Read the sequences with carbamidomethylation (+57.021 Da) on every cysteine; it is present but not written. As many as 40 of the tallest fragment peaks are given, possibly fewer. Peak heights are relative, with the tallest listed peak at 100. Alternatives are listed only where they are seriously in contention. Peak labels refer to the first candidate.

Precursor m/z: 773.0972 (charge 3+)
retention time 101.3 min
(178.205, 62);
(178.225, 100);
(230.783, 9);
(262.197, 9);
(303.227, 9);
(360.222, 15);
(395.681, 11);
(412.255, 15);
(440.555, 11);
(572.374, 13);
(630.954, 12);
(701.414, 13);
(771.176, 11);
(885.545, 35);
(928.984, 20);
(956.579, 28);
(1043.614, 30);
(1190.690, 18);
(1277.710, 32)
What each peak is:
y4+ 360.222
y6+ +LV 572.374
y7+ +E 701.414
y9+ +LA 885.545
y10+ +A 956.579
y11+ +S 1043.614
y12+ +F 1190.690
y13+ +S 1277.710
b4+ 412.255
Best match: LGLQASDIK(+114.04)SFSALAELVAAAK
Estimated confidence: probable, 90%
Chemical formula: C103H173N27O33
Error: +0.4 ppm
Matched intensity: 44%
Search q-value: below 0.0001
Protein: Conserved oligomeric Golgi complex subunit 2 (COG2, Q14746)
Residues: 709-730
Taxon: Homo sapiens
Precursor neutral mass: 2316.270 Da
Order taken from the database: L1-Q4, A5-K9, L14-A15, L17-V18, A19-K22

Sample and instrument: In terms of species, the sample is from Homo sapiens. Sample conditions: strain: HEK293T; material: cells; genotype: mysterin RZ finger mutant (H4509A) overexpression; extract: K-ε-GG ubiquitin remnant peptide enrichment. Peptides were generated by digestion with trypsin. Spectra were acquired by HCD fragmentation; the instrument was Orbitrap Fusion Lumos.